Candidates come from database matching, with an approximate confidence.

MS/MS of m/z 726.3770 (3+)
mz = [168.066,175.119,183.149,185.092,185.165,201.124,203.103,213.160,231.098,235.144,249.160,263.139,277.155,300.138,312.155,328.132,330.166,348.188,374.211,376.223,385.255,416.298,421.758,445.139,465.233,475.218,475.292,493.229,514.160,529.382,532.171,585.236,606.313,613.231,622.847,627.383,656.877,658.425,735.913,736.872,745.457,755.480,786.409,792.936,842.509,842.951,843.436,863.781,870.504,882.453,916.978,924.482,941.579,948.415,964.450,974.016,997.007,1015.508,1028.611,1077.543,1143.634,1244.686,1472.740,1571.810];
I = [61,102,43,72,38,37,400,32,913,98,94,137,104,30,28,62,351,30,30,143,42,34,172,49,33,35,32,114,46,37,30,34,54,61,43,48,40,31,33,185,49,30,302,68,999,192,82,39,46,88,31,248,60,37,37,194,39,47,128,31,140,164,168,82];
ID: TEVYIVC[Nethylmaleimide]TDSVPSEILKR (99%)
Modifications: N-ethylmaleimide on C7 | Error: +0.3 ppm | Backbone bonds with an ion: 15 of 17 | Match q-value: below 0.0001 | Residues the ladder does not order: T1-E2, L16-K17
Peak labels: y1 = 175.119; internal-PS = 185.092; internal-IV-CO = 185.165; a2 = 203.103; internal-IV = 213.160; b2 = 231.098; internal-VY-CO = 235.144; internal-YI-CO = 249.160; internal-VY = 263.139; internal-YI = 277.155; internal-VC[Nethylmaleimide]-CO = 300.138; b3-H2O = 312.155; internal-VC[Nethylmaleimide] = 328.132; b3 = 330.166; internal-VYI = 376.223; y3 = 416.298; y7 2+ = 421.758; internal-C[Nethylmaleimide]TD = 445.139; a4 = 465.233; b4-H2O = 475.218; internal-VYIV = 475.292; b4 = 493.229; y4 = 529.382; internal-C[Nethylmaleimide]TDS = 532.171; b5 = 606.313; y11 2+ = 622.847; y5 = 658.425; y12 2+ = 736.872; y6 = 745.457; y13 2+ = 786.409; y7 = 842.509; y14 2+ = 842.951; y15 2+ = 924.482; y8 = 941.579; y16 2+ = 974.016; y9 = 1028.611; y10 = 1143.634; y11 = 1244.686; y12 = 1472.740; y13 = 1571.810

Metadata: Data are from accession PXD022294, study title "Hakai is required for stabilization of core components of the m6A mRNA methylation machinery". Sample origin: Drosophila melanogaster. Sample conditions: strain: S2R+; material: cells; genotype: control knockdown (lacZ dsRNA). Peptides were generated by digestion with trypsin. The mass spectrometer used was Q Exactive Plus, with HCD as the fragmentation method.